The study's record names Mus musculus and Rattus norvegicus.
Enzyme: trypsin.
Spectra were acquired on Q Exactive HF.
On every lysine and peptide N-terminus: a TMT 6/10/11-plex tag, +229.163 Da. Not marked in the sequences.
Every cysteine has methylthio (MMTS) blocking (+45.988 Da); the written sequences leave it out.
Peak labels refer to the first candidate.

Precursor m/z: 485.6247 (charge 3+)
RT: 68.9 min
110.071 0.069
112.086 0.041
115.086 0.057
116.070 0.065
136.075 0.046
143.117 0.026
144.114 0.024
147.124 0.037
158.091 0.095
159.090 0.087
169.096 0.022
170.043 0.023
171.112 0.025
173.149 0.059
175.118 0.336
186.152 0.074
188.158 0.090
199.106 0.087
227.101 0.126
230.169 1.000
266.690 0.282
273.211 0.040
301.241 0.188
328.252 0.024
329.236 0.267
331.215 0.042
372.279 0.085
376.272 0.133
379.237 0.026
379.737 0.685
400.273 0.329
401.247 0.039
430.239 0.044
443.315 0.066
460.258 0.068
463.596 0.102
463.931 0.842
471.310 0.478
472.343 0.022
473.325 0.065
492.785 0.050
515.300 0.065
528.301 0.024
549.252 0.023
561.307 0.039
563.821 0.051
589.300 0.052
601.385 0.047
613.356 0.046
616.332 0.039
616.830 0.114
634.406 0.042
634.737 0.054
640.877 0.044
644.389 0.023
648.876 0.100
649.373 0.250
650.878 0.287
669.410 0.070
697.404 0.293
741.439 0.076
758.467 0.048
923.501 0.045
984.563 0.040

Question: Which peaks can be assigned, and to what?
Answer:
175.118: y1
266.690: y2++
331.215: y3++
758.467: y4
379.737: y4++
984.563: y6
492.785: y6++
528.301: y7++
563.821: y8++
329.236: b1
400.273: b2
471.310: b3
697.404: b5
923.501: b7
640.877: b8++
158.091: y1-NH3
644.389: y3-NH3
741.439: y4-NH3
301.241: a1
372.279: a2
443.315: a3
669.410: a5
169.096: internal AP
199.106: internal PE-CO
227.101: internal PE
112.086: imm. R-NH3
230.169: whole tag

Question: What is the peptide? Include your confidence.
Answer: VAAPEPEKR
Match confidence: 99%

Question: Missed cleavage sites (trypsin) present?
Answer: It contains 1, located after K8.

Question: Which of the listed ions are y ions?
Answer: y1, y2, y3, y4, y6, y7 and y8.